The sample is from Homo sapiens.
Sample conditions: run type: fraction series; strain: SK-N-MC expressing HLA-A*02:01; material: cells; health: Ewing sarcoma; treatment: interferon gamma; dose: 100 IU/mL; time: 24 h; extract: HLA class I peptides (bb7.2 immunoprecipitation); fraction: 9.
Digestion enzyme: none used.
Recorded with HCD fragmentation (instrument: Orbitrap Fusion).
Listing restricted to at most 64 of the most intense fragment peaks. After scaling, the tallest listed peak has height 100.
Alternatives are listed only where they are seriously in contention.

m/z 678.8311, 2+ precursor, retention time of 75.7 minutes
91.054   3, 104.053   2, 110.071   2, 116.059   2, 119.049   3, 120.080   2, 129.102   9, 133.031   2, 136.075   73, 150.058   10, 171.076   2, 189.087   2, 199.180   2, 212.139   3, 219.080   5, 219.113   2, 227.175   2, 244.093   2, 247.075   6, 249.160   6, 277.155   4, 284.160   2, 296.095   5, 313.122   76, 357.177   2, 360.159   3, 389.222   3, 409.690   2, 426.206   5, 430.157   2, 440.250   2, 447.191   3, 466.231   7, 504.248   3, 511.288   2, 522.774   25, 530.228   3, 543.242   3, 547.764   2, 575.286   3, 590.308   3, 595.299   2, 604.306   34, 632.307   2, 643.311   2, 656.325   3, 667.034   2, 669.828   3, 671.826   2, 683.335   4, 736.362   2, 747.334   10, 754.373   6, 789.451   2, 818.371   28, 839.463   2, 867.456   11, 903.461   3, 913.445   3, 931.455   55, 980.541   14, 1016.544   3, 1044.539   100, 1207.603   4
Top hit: KM(+15.99)IDAGDALIYM
Posterior probability: 99%
Formula: C59H97N13O19S2 | Theoretical neutral mass: 1355.6465 Da | Intensity explained: 87% | Bond coverage: 9 of 11 | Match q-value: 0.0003 | Species: Homo sapiens | Precursor neutral mass: 1355.648 Da | Order not fixed by the main ion series: K1-I3
Peaks accounted for: y1 +M (150.06) | y2 +Y (313.12) | y3 +I (426.21) | b3 +KM(+15.99)I (389.22) | b4 +D (504.25) | b5 +A (575.29) | b6 +G (632.31) | b7 +D (747.33) | b8 +A (818.37) | b8++ (409.69) | b9 +L (931.46) | b9++ (466.23) | b10 +I (1044.54) | b10++ (522.77) | b11 +Y (1207.60) | b11++ (604.31) | b2-CH4SO (212.14) | b4-CH4SO (440.25) | b5-CH4SO (511.29) | b7-CH4SO (683.34) | b8-CH4SO (754.37) | b9-CH4SO (867.46) | b9-H2O (913.45) | b10-CH4SO (980.54) | b11-H2O++ (595.30) | a9 (903.46) | a10 (1016.54) | prec-H2O++ (669.83) | LI-CO internal (199.18) | LI internal (227.18) | DAG internal (244.09) | IY-CO internal (249.16) | IY internal (277.16) | IDAG internal (357.18) | M(+15.99)IDA internal (447.19) | imm M (104.05) | imm Y (136.08)